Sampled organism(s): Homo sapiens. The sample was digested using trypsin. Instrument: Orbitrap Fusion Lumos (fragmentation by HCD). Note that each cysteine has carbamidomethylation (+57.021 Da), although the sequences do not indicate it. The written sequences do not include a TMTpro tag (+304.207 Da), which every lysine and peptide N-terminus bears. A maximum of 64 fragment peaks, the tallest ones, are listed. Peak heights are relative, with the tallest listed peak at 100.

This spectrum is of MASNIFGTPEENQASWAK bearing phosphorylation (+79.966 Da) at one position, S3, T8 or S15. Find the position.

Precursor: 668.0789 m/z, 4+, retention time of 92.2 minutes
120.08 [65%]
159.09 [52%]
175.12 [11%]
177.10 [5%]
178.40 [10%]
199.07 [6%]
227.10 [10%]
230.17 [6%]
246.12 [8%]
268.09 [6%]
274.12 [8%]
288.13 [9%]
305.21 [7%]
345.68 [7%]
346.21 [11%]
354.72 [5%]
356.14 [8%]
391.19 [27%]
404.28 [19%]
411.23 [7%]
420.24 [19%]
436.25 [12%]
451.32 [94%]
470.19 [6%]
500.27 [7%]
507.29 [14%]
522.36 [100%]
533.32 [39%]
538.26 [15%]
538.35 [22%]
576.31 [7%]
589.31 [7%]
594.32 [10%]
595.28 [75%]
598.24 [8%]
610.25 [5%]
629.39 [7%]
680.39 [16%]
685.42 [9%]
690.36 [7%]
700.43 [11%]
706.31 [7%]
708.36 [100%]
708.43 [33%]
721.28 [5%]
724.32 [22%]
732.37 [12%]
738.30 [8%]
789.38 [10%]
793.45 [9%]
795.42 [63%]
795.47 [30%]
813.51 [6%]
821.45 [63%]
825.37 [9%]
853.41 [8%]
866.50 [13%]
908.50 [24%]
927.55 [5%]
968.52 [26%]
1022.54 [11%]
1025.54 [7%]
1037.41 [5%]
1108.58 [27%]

b4 at 708.36, b5 at 821.45 and b6 at 968.52 can be matched with the modification on T8, but not with it on S3. The ions y4 at 795.47 and y5 at 866.50 fit T8 and not S15. With the modification at T8, the peptide reads MASNIFGT[Phospho]PEENQASWAK.

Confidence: 99%
Peak assignments: imm F = 120.08, imm W = 159.09, internal PE = 227.10, internal SW-CO = 246.12, internal SW = 274.12, intact tag = 305.21, y3-NH3++ = 346.21, y3++ = 354.72, internal PEE = 356.14, b1 = 436.25, y1 = 451.32, internal PEEN = 470.19, b2 = 507.29, y2 = 522.36, b3-H2O = 576.31, b3 = 594.32, internal PEENQ = 598.24, b4-H2O = 690.36, b4 = 708.36, y3 = 708.43, a5 = 793.45, y4 = 795.47, b5 = 821.45, y5 = 866.50, b6 = 968.52, b7 = 1025.54, b8-H3PO4 = 1108.58